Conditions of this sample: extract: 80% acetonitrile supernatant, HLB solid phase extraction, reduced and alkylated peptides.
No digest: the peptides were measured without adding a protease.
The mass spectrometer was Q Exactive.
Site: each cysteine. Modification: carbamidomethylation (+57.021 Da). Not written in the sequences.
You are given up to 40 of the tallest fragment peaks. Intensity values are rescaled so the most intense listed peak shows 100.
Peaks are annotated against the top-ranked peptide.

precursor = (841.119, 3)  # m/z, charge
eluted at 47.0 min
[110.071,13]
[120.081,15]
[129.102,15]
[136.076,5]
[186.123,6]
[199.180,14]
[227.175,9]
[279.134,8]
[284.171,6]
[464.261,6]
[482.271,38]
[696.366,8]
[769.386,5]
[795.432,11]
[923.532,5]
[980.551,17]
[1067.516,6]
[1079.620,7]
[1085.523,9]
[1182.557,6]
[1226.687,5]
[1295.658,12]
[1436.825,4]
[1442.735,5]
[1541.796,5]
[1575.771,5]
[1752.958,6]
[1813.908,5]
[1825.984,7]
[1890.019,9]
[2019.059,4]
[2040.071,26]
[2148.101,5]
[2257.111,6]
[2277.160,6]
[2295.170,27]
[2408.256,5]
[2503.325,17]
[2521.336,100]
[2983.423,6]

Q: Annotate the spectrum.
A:
| m/z | ion |
|---|---|
| 110.071 | imm. H |
| 120.081 | imm. F |
| 129.102 | y(1)-H2O |
| 186.123 | GK internal |
| 199.180 | a(2) |
| 227.175 | b(2) |
| 284.171 | y(2) |
| 464.261 | y(4)-H2O |
| 482.271 | y(4) |
| 696.366 | y(6) |
| 769.386 | b(6) |
| 795.432 | y(7) |
| 923.532 | y(8) |
| 980.551 | y(9) |
| 1067.516 | b(9)-H2O |
| 1079.620 | y(10) |
| 1085.523 | b(9) |
| 1226.687 | y(11) |
| 1295.658 | b(11) |
| 1436.825 | y(13) |
| 1442.735 | b(12) |
| 1541.796 | b(13) |
| 1752.958 | y(16) |
| 1825.984 | b(16) |
| 1890.019 | y(17) |
| 2019.059 | y(18) |
| 2040.071 | b(18) |
| 2148.101 | y(19) |
| 2277.160 | y(20)-H2O |
| 2295.170 | y(20) |
| 2408.256 | y(21) |
| 2521.336 | p |

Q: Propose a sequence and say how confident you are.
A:
1. IIFEEHTQSPIFVGKVVDPTHK (99%)

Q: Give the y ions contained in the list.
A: y2, y4, y6, y7, y8, y9, y10, y11, y13, y16, y17, y18, y19, y20 and y21.

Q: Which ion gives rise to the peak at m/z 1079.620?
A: The m/z 1079.620 peak is y(10), meaning the last 10 residues (VGKVVDPTHK), charge 1+.

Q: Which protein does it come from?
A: Alpha-1-antitrypsin 1-2 (Serpina1b, P22599), residues 392 to 413; it is shared, with other genes numbering 1.